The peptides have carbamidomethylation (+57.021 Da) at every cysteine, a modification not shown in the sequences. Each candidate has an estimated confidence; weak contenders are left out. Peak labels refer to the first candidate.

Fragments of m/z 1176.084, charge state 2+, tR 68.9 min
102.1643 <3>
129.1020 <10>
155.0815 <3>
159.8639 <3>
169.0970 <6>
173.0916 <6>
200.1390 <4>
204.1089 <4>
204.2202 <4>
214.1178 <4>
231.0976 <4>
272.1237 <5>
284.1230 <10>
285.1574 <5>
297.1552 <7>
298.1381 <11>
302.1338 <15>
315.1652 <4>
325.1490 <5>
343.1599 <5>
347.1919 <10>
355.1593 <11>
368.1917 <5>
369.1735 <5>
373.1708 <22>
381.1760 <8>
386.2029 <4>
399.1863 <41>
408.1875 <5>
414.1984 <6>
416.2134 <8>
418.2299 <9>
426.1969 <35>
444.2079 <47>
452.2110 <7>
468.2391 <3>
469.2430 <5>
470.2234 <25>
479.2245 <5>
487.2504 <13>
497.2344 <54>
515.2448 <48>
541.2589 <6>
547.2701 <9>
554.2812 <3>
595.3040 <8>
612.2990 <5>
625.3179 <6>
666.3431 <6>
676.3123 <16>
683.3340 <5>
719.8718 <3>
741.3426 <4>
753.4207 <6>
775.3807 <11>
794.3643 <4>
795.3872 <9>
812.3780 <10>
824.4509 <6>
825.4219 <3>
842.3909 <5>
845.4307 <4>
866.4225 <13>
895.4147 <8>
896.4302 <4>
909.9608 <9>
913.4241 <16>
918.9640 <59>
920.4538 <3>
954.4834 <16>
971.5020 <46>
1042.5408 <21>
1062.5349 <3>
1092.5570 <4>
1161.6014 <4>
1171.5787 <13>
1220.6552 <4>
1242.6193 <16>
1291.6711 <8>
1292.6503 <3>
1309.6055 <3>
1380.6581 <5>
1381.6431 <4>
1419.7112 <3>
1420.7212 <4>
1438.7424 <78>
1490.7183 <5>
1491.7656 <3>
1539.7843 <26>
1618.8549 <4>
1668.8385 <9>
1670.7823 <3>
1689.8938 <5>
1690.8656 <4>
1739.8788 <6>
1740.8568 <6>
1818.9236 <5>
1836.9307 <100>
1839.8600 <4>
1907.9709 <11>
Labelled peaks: y18 at 1836.9307, y14 at 1438.7424, y18++ at 918.9640, b6-H2O at 497.2344, b6 at 515.2448, b5 at 444.2079, y9 at 971.5020, internal PAET at 399.1863, b5-H2O at 426.1969, y15 at 1539.7843, b4 at 373.1708, y10 at 1042.5408, b10 at 913.4241, y12 at 1242.6193, y6 at 676.3123, y19++ at 954.4834, b3 at 302.1338, y11 at 1171.5787, a6 at 487.2504, internal PAE at 298.1381, b4-H2O at 355.1593, y19 at 1907.9709, y7 at 775.3807, b9 at 812.3780, y3 at 347.1919, b3-H2O at 284.1230, y16 at 1668.8385, y18-H2O++ at 909.9608, y5 at 547.2701, y4 at 418.2299, a5 at 416.2134, b10-H2O at 895.4147, internal PAETPV at 595.3040, y17 at 1739.8788, internal AP at 169.0970, b2 at 173.0916, internal PVVEEA at 625.3179, y18-H2O at 1818.9236, internal EAAA at 343.1599, b7 at 612.2990, b8 at 683.3340, internal APAE at 369.1735, b15 at 1380.6581, internal EAA at 272.1237, y14-H2O at 1420.7212, internal TE at 231.0976, internal AK at 200.1390, b9-H2O at 794.3643, internal AAA at 214.1178, b2-H2O at 155.0815, y14++ at 719.8718, internal PVVEE at 554.2812
What it could be:
  ATEAAAPAETPVAEAPVVEEAKAE: secure
Modified residues: none | Molecular formula: C101H163N25O39 | Calculated mass: 2350.1540 Da | Matched intensity: 78% | Cleavages seen: 18 of 23 | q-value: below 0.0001 | Protein's organism: Bacteroides intestinalis

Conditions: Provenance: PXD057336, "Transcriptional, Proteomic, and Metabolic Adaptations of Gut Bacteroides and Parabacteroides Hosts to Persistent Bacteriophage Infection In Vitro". Digest: trypsin. Which instrument and fragmentation? Orbitrap Exploris 480 and HCD.